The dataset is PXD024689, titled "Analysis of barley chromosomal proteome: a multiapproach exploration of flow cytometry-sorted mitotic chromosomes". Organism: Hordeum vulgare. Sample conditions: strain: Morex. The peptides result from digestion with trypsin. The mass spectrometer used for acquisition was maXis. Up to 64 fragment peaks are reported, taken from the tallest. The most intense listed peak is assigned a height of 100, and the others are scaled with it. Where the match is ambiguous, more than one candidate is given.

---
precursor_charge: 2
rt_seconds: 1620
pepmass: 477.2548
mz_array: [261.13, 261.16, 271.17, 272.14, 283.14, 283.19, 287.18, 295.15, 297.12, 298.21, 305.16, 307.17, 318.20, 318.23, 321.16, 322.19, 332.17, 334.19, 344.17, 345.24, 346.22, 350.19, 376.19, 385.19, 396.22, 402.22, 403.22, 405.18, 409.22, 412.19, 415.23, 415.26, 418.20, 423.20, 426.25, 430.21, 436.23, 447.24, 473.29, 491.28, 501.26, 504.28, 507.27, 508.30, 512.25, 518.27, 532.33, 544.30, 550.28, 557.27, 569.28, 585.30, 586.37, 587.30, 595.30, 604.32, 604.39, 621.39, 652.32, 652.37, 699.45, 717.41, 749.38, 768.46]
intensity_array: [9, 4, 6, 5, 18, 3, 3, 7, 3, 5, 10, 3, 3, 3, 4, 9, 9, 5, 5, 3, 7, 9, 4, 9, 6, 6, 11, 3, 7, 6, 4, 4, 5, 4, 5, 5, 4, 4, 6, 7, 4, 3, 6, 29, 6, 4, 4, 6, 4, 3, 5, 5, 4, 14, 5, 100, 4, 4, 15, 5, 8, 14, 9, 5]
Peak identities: 322.19: y2 +FR; 436.23: y3 +N; 507.27: y4 +A; 604.32: y5 +P; 717.41: y6 +L; 350.19: b3 +[+27.9949]-AHL; 447.24: b4 +P; 518.27: b5 +A; 305.16: y2-NH3; 587.30: y5-NH3; 332.17: b3-H2O; 283.14: int(PAN); 430.21: int(PANF)
Candidate: [+27.9949]-AHLPANFR [85%]
PTMs: formylation on the N-terminus | Formula: C43H64N14O11 | Precursor error: +7.5 ppm | Cleavages seen: 5 of 7 | Precursor neutral mass: 952.495 Da | Residues the ladder does not order: A1-H2, F7-R8